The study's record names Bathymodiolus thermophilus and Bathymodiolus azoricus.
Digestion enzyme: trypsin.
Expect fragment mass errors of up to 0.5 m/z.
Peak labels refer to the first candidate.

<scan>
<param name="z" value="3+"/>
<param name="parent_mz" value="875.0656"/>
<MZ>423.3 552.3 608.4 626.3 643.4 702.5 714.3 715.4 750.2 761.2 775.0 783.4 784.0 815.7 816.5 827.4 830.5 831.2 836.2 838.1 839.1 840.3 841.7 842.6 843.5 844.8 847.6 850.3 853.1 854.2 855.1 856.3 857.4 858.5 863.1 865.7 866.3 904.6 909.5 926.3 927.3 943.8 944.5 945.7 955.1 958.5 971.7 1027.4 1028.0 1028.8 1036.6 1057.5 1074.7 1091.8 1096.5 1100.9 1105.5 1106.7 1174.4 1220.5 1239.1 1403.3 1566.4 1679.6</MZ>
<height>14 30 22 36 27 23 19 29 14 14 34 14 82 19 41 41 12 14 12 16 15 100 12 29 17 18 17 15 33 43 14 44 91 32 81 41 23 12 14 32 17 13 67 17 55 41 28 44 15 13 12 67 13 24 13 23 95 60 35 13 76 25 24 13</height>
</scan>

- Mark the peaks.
  423.3 y3, 552.3 y4, 626.3 b6-NH3, 643.4 b6, 702.5 b14 2+, 714.3 b7, 715.4 y5, 775.0 b15-H2O 2+, 784.0 b15 2+, 816.5 y6, 827.4 b8, 840.3 b16 2+, 904.6 b17 2+, 944.5 y7, 955.1 b18 2+, 958.5 b9, 1036.6 b19 2+, 1057.5 y8, 1074.7 y19-H2O 2+, 1100.9 b20 2+, 1174.4 b21 2+ or b11, 1220.5 y9, 1239.1 b22 2+, 1679.6 b16

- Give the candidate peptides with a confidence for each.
  MPTQNAALMTDDGGYIQTYEFEK
Confidence: very high

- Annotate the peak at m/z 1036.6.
  The signal at m/z 1036.6 is annotated b19 2+: the first 19 residues (MPTQNAALMTDDGGYIQTY), charge 2+.

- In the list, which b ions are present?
  b6, b7, b8, b9, b14, b15, b16, b17, b18, b19, b20 and b22.

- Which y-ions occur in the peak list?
  y3, y4, y5, y6, y7, y8 and y9.

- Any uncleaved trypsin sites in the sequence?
  Zero.